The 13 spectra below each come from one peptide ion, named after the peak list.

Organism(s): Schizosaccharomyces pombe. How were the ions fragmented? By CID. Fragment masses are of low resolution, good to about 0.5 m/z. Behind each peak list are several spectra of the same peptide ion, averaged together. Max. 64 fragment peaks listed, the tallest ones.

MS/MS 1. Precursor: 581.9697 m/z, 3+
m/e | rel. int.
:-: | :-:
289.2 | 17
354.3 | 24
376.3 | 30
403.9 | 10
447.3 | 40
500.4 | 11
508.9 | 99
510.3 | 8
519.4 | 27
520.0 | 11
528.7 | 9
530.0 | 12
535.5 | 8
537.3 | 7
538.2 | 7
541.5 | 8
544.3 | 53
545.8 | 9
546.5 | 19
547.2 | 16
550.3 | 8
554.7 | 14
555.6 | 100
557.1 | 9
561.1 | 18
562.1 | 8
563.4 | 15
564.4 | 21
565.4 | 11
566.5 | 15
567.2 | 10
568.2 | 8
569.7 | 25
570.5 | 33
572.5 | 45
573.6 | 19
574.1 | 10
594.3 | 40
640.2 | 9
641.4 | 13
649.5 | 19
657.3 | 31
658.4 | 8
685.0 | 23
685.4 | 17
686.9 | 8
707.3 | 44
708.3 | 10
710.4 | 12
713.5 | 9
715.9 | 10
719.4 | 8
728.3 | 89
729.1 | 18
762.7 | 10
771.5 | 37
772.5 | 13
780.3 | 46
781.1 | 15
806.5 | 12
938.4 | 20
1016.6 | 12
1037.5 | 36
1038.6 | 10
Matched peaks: y2 at 289.2 | y3 at 376.3 | y4 at 447.3 | y5 at 594.3 | y6 at 707.3 | y6²⁺ at 354.3 | y7 at 806.5 | y7²⁺ at 403.9 | y9 at 1016.6 | y9²⁺ at 508.9 | y13²⁺ at 715.9 | y14²⁺ at 780.3 | b6 at 657.3 | b7 at 728.3 | b9 at 938.4 | b10 at 1037.5 | b10²⁺ at 519.4 | b13²⁺ at 685.0 | b10-H2O²⁺ at 510.3 | b14-H2O²⁺ at 719.4 | y10²⁺ or b5 at 544.3 | b12²⁺ or y12-H2O²⁺ at 649.5 | y6 isotope at 708.3 | b10 isotope at 1038.6
Candidates, best first: {"ALEDDLAPIVIM(ox)ASNR": "almost certain, 99%"}

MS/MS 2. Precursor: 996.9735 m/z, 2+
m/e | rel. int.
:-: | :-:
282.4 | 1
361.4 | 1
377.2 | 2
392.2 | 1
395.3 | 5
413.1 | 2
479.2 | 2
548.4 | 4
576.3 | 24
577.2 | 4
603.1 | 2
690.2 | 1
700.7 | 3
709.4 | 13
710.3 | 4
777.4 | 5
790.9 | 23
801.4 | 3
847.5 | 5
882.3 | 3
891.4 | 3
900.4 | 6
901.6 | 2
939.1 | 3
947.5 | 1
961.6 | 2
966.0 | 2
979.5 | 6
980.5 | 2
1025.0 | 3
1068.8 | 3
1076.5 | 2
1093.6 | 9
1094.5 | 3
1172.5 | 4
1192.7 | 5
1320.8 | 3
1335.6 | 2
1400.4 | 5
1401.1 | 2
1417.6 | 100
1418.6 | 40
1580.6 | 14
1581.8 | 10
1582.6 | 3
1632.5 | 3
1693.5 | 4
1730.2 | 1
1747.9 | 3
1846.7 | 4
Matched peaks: y7 at 777.4 | y9 at 979.5 | y10 at 1093.6 | y11 at 1192.7 | y12 at 1320.8 | y13 at 1417.6 | y13²⁺ at 709.4 | y14 at 1580.6 | y14²⁺ at 790.9 | y15²⁺ at 847.5 | b4 at 413.1 | b5 at 576.3 | b7 at 801.4 | b8 at 900.4 | b15 at 1632.5 | b16 at 1747.9 | b17 at 1846.7 | y9-H2O at 961.6 | b4-H2O at 395.3 | b8-H2O at 882.3 | a5 at 548.4 | b5 isotope at 577.2 | b8 isotope at 901.6 | y9 isotope at 980.5 | y10 isotope at 1094.5 | y13 isotope at 1418.6
Candidates, best first: {"DPSLYPQVNSDSSLEDVK": "almost certain, 99%"}

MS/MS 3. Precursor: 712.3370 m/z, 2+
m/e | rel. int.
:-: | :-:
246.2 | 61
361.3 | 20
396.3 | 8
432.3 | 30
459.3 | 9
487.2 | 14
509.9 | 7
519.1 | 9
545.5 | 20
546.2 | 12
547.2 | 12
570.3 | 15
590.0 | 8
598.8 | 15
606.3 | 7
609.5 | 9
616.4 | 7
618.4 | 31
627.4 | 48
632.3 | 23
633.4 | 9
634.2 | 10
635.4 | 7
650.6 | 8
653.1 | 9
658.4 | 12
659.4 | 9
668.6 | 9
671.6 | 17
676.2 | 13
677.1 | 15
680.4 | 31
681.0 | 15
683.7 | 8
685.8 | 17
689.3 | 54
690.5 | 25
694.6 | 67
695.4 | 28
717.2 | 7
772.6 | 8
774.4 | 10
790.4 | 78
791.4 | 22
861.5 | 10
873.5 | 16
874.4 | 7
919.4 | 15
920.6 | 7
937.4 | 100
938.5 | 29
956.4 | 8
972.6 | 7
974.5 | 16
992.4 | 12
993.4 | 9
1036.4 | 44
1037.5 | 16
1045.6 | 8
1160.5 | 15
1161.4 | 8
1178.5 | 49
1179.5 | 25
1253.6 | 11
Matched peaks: y2 at 246.2 | y3 at 361.3 | y4 at 432.3 | y5 at 545.5 | y6 at 632.3 | y7 at 689.3 | y8 at 790.4 | y9 at 937.4 | y10 at 1036.4 | y11²⁺ at 598.8 | y12 at 1253.6 | y12²⁺ at 627.4 | b5 at 487.2 | b6 at 634.2 | b10 at 992.4 | b12 at 1178.5 | y9-H2O at 919.4 | y10-H2O²⁺ at 509.9 | y12-H2O²⁺ at 618.4 | b6-H2O at 616.4 | b7-H2O at 717.2 | b8-H2O at 774.4 | b10-H2O at 974.5 | b11-H2O at 1045.6 | b12-H2O at 1160.5 | a5 at 459.3 | a6 at 606.3 | y6 isotope at 633.4 | y8 isotope at 791.4 | y9-H2O isotope at 920.6 | y9 isotope at 938.5 | b10 isotope at 993.4 | y10 isotope at 1037.5 | b12-H2O isotope at 1161.4 | b12 isotope at 1179.5
Candidates, best first: {"GIGC(cam)VM(ox)TGSIADAR": "almost certain, 99%"}

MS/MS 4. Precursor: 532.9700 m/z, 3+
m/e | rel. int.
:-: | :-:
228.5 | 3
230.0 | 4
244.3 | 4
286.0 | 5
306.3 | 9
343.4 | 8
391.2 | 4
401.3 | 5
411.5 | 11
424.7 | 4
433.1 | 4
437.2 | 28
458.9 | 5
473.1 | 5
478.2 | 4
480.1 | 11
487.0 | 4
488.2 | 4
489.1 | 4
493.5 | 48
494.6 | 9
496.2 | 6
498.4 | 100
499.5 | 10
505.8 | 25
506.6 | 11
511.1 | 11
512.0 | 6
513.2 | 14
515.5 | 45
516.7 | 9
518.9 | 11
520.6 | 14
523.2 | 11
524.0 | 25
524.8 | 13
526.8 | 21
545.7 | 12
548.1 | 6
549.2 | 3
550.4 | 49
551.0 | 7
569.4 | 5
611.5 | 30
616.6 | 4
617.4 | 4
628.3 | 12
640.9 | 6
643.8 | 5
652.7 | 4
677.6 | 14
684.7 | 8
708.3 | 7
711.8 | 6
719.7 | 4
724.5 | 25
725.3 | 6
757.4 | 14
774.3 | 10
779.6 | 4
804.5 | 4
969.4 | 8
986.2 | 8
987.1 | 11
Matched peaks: y3 at 401.3 | y4 at 498.4 | y5 at 611.5 | y5²⁺ at 306.3 | y6 at 724.5 | y10²⁺ at 526.8 | y12²⁺ at 628.3 | y13²⁺ at 684.7 | b2 at 230.0 | b8 at 774.3 | b9²⁺ at 437.2 | b10²⁺ at 493.5 | b11²⁺ at 550.4 | y4 isotope at 499.5
Candidates, best first: {"DNISDASAVLIPLIR": "almost certain, 99%"}

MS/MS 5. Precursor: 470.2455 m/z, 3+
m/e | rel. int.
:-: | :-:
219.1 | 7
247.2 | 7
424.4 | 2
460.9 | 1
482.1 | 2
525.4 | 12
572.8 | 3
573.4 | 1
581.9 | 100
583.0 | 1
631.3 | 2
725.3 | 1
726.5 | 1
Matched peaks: y7²⁺ at 424.4 | y9²⁺ at 525.4 | y10²⁺ at 581.9 | b2 at 247.2 | y10-H2O²⁺ at 572.8 | a2 at 219.1
Candidates, best first: {"FVLSDAYTHLSR": "highly likely, 90%"}

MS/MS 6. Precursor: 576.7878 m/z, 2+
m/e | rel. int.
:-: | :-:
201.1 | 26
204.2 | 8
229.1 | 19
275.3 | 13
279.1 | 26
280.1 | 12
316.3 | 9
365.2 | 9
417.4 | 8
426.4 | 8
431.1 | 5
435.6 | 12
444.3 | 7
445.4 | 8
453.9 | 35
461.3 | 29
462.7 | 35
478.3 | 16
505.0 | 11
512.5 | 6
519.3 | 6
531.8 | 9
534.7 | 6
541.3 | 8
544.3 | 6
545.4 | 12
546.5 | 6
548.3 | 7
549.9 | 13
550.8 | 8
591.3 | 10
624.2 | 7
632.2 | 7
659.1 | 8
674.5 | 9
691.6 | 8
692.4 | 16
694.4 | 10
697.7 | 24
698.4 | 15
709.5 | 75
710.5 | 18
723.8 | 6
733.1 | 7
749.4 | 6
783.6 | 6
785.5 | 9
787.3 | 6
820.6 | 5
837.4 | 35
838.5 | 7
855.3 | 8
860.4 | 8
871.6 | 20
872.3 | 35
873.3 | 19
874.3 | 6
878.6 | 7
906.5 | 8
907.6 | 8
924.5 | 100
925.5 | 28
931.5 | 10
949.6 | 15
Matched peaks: y2 at 204.2 | y3 at 275.3 | y4 at 461.3 | y6 at 709.5 | y7 at 837.4 | y8 at 924.5 | y8²⁺ at 462.7 | y9²⁺ at 519.3 | b2 at 229.1 | b3 at 316.3 | b5 at 591.3 | b6 at 692.4 | b7 at 878.6 | b8 at 949.6 | y5-H2O at 544.3 | y5-NH3 at 545.4 | y7-NH3 at 820.6 | y8-H2O at 906.5 | y8-H2O²⁺ at 453.9 | b4-H2O at 426.4 | b6-H2O at 674.5 | b7-H2O at 860.4 | b8-H2O at 931.5 | a2 at 201.1 | y5-NH3 isotope at 546.5 | y6 isotope at 710.5 | y7 isotope at 838.5 | y8 isotope at 925.5
Candidates, best first: {"DLSQFTWAGK": "almost certain, 99%"}

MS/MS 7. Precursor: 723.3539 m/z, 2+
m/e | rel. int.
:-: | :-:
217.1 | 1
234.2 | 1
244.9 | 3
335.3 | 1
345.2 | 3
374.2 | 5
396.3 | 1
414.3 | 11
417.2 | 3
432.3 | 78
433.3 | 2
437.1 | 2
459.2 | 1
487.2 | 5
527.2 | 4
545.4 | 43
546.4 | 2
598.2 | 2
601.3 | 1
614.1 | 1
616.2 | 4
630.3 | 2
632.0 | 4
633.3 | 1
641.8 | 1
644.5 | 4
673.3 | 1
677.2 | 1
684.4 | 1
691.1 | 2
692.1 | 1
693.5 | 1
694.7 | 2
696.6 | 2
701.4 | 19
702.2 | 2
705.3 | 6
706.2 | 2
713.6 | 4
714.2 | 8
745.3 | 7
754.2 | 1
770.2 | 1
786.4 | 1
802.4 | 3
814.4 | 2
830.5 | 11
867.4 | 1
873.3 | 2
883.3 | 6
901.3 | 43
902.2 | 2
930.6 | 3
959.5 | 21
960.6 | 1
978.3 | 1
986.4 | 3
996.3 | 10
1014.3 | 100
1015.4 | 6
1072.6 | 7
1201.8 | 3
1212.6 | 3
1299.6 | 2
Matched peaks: y2 at 234.2 | y4 at 432.3 | y5 at 545.4 | y6 at 644.5 | y7 at 701.4 | y8 at 830.5 | y9 at 959.5 | y10 at 1072.6 | b3 at 374.2 | b4 at 487.2 | b5 at 616.2 | b6 at 745.3 | b7 at 802.4 | b8 at 901.3 | b9 at 1014.3 | b11 at 1212.6 | b12 at 1299.6 | y4-H2O at 414.3 | b8-H2O at 883.3 | a9 at 986.4 | p-H2O²⁺ at 714.2 | y4 isotope at 433.3 | y5 isotope at 546.4 | b8 isotope at 902.2 | y9 isotope at 960.6 | b9 isotope at 1015.4
Candidates, best first: {"DEEIEEGVLPTSK": "almost certain, 99%"}

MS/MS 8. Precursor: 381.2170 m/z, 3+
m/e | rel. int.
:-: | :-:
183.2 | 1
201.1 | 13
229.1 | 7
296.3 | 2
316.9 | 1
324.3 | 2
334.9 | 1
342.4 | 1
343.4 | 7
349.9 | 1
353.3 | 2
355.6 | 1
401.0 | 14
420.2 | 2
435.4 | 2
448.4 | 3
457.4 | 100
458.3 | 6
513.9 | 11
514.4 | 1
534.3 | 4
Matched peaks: y6²⁺ at 401.0 | y8²⁺ at 513.9 | y7-H2O²⁺ at 448.4 | a2 at 201.1 | b4 or y7²⁺ at 457.4
Candidates, best first: {"DLLDWPRVK": "almost certain, 99%"}

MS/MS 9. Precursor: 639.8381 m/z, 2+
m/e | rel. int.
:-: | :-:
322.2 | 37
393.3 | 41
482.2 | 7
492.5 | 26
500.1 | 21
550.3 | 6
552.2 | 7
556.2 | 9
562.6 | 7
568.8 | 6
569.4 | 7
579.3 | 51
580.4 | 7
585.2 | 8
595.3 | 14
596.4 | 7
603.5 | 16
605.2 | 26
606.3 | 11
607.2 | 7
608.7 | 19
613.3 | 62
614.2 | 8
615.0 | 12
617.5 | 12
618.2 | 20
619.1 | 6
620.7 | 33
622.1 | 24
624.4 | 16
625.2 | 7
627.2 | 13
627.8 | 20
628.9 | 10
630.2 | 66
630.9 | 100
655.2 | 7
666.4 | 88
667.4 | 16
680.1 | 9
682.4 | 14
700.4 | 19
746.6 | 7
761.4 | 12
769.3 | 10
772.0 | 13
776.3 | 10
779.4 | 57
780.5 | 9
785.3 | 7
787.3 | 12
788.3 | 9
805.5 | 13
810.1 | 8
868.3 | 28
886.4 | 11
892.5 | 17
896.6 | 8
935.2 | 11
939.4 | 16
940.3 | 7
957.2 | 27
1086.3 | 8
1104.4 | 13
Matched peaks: y2 at 322.2 | y3 at 393.3 | y4 at 492.5 | y5 at 579.3 | y6 at 666.4 | y7 at 779.4 | y8 at 892.5 | b5 at 500.1 | b6 at 613.3 | b7 at 700.4 | b8 at 787.3 | b9 at 886.4 | b11 at 1104.4 | y7-H2O at 761.4 | b5-H2O at 482.2 | b7-H2O at 682.4 | b8-H2O at 769.3 | b9-H2O at 868.3 | b10-H2O at 939.4 | p-H2O²⁺ at 630.9 | y5 isotope at 580.4 | b6 isotope at 614.2 | y6 isotope at 667.4 | y7 isotope at 780.5 | b10-H2O isotope at 940.3
Candidates, best first: {"ADAELLSSVAFR": "almost certain, 99%"}

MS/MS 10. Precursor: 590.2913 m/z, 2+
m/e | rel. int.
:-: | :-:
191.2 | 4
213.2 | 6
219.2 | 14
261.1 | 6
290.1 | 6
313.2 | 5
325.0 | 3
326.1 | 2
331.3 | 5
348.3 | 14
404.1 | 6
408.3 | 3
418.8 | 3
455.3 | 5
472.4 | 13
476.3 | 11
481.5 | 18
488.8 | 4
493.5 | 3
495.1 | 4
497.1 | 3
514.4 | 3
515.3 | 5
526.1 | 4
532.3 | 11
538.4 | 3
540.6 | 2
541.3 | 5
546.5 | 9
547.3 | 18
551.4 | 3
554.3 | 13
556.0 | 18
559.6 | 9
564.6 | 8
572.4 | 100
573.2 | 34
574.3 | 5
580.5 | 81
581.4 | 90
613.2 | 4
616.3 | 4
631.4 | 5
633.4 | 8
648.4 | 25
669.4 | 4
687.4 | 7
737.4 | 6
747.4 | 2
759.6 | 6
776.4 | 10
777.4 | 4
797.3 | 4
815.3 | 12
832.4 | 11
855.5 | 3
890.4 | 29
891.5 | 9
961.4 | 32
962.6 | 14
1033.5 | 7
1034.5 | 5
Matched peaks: y2 at 261.1 | y3 at 348.3 | y4 at 476.3 | y5 at 547.3 | y6 at 648.4 | y7 at 776.4 | y8 at 890.4 | y9 at 961.4 | y9²⁺ at 481.5 | b2 at 219.2 | b3 at 290.1 | b4 at 404.1 | b5 at 532.3 | b6 at 633.4 | b8 at 832.4 | b10 at 1033.5 | y3-NH3 at 331.3 | y6-NH3 at 631.4 | y9-H2O²⁺ at 472.4 | b5-H2O at 514.4 | b5-NH3 at 515.3 | b6-NH3 at 616.3 | b7-NH3 at 687.4 | a2 at 191.2 | p-H2O²⁺ at 581.4 | y7 isotope at 777.4 | y8 isotope at 891.5 | y9 isotope at 962.6 | b10 isotope at 1034.5
Candidates, best first: {"AFANQTAQSNK": "almost certain, 99%"}

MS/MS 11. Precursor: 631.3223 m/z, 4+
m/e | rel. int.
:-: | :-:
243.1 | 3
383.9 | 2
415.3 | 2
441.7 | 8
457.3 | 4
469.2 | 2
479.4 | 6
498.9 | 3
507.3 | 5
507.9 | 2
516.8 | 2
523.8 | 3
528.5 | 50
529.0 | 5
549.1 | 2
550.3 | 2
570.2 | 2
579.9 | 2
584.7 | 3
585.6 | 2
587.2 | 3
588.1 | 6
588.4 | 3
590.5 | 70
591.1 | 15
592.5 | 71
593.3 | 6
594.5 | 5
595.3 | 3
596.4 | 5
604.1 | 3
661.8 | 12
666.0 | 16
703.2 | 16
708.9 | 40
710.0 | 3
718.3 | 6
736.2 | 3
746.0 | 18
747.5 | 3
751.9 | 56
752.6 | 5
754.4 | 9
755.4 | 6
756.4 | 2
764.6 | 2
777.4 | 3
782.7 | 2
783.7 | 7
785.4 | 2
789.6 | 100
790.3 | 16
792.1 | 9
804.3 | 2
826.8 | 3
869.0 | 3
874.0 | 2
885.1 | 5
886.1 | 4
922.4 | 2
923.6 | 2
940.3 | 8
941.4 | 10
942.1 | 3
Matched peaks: y12²⁺ at 661.8 | y12³⁺ at 441.7 | y13²⁺ at 718.3 | y14²⁺ at 792.1 | y14³⁺ at 528.5 | y15²⁺ at 885.1 | y15³⁺ at 590.5 | y16²⁺ at 941.4 | y17³⁺ at 666.0 | y18³⁺ at 708.9 | y19³⁺ at 751.9 | y20³⁺ at 789.6 | b7 at 754.4
Candidates, best first: {"GVLEELLWFIHGDTNANHLSEK": "almost certain, 99%"}

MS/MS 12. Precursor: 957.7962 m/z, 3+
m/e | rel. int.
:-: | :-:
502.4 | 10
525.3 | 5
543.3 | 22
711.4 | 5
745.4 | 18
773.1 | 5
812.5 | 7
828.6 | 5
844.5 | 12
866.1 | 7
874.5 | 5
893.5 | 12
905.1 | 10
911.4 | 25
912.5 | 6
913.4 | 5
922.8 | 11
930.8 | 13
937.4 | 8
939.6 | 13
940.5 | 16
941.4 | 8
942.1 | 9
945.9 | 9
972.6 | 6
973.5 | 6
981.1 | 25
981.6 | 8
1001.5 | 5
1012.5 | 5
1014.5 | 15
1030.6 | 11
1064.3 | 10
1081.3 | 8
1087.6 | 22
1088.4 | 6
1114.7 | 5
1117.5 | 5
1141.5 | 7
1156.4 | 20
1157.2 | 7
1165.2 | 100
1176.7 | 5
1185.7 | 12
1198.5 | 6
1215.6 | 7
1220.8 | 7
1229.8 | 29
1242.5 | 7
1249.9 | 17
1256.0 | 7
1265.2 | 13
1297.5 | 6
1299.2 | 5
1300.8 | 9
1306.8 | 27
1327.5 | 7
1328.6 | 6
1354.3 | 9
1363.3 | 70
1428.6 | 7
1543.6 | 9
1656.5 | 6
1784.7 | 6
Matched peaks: y4 at 502.4 | y6 at 745.4 | y7 at 844.5 | y8 at 973.5 | y9 at 1087.6 | y10 at 1215.6 | y13²⁺ at 773.1 | y15²⁺ at 866.1 | y16²⁺ at 930.8 | y17²⁺ at 981.1 | y18²⁺ at 1030.6 | y19²⁺ at 1081.3 | y21²⁺ at 1165.2 | y22²⁺ at 1229.8 | y23²⁺ at 1265.2 | y24²⁺ at 1300.8 | b6 at 543.3 | b8 at 711.4 | b9 at 812.5 | b10 at 911.4 | b11 at 1012.5 | b12 at 1141.5 | b14 at 1327.5 | b15 at 1428.6 | b16 at 1543.6 | b18 at 1784.7 | b20²⁺ at 1014.5 | b21²⁺ at 1064.3 | b23²⁺ at 1185.7 | b24²⁺ at 1249.9 | b25²⁺ at 1306.8 | b26²⁺ at 1363.3 | y22-H2O²⁺ at 1220.8 | b6-H2O at 525.3 | b10-H2O at 893.5 | b23-H2O²⁺ at 1176.7 | b26-H2O²⁺ at 1354.3 | b10 isotope at 912.5 | y9 isotope at 1088.4
Candidates, best first: {"AAEAAEPATVTEDATDLQNEVDQELLK": "almost certain, 99%"}

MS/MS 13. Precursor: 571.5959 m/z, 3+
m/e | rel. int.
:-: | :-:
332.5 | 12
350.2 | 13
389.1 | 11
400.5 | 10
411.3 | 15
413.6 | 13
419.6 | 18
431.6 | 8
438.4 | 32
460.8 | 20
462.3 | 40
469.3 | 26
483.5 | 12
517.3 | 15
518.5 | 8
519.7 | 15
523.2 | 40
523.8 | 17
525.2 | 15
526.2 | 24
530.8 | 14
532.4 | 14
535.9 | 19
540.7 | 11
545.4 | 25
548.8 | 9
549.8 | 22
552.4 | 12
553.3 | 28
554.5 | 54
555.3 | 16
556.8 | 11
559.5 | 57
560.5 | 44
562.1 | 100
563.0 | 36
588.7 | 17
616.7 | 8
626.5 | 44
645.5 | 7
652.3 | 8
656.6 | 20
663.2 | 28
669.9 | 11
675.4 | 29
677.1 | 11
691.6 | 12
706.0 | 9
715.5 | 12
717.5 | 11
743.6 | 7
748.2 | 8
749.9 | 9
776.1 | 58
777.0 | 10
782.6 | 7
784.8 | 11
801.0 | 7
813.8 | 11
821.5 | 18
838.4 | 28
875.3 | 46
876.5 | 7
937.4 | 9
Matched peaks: y4 at 462.3 | y6 at 675.4 | y7 at 838.4 | y7²⁺ at 419.6 | y8 at 937.4 | y8²⁺ at 469.3 | b6 at 663.2 | b7 at 776.1 | b8 at 875.3 | b8²⁺ at 438.4 | b9²⁺ at 519.7 | b11²⁺ at 626.5 | b7 isotope at 777.0
Candidates, best first: {"GADC(cam)C(cam)VIVYNVNNSK": "highly likely, 90%"}